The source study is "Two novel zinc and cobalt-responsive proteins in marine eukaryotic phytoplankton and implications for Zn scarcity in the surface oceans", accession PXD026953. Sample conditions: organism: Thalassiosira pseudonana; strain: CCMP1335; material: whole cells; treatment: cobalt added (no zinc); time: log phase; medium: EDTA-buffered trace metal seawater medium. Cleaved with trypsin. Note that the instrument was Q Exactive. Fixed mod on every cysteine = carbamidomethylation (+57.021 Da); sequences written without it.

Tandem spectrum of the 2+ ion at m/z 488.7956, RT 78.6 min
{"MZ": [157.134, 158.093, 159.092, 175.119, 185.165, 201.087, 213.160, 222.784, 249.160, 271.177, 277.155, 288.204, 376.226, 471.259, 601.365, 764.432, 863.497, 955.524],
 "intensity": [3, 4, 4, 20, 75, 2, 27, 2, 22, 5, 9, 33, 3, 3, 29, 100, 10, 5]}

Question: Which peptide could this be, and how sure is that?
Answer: LVYIAELR (confidence 99%)

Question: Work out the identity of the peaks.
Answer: 175.119 -> y1, 288.204 -> y2, 601.365 -> y5, 764.432 -> y6, 863.497 -> y7, 213.160 -> b2, 376.226 -> b3, 158.093 -> y1-NH3, 271.177 -> y2-NH3, 471.259 -> y4-NH3, 185.165 -> a2, 201.087 -> internal-AE, 249.160 -> internal-YI-CO, 277.155 -> internal-YI